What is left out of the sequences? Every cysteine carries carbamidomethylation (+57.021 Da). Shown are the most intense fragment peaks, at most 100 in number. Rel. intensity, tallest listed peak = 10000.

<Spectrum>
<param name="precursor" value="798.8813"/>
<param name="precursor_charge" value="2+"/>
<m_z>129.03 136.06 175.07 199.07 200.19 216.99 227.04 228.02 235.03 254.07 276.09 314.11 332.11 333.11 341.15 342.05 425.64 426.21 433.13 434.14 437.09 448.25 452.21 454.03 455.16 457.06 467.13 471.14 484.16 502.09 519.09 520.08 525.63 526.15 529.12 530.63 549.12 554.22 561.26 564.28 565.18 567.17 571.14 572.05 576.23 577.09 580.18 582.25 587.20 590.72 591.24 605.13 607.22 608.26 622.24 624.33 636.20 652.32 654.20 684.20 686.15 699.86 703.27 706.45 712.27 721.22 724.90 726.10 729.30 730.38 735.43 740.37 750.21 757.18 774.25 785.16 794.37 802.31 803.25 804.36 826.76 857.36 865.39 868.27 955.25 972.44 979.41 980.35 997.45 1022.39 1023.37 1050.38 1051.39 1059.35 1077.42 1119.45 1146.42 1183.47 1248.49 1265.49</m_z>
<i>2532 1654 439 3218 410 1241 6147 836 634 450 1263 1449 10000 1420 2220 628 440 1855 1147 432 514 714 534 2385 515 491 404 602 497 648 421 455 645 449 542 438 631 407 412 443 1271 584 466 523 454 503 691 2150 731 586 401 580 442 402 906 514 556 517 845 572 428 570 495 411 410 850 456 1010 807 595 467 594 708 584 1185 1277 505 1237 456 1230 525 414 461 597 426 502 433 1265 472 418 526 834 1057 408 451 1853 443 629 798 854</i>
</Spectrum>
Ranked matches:
1) FKPENIQGYSTPES, 99%
Calculated monoisotopic mass: 1595.7468 Da | Precursor mass error: +0.8 ppm | Share of listed intensity explained: 26% | Backbone bonds with an ion: 7 of 13 | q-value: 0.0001 | Protein match: Uncharacterized protein (Tery_4197, Q10X23) | Position in protein: 157-170 | Protein's organism: Trichodesmium erythraeum | Neutral mass: 1595.748 Da
Fragment annotation: Imm-Y (136.06), y2-H2O (216.99), y2 (235.03), b2 (276.09), y3-H2O (314.11), y3 (332.11), y4 (433.13), y4 13C (434.14), b4-H2O (484.16), y5 (520.08), b6-NH3 (712.27), b6 (729.30), y7 (740.37), b7 (857.36), y8 (868.27), b10-H2O (1146.42), b11-NH3 (1248.49), b11 (1265.49)

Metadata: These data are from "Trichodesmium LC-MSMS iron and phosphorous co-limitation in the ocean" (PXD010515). The sample is from Trichodesmium erythraeum IMS101. Recorded for this sample: strain: IMS101. Enzymatic digestion was performed using trypsin. The mass spectrometer was Orbitrap Fusion. Fragments were measured at unit resolution, so match them within 0.5 m/z.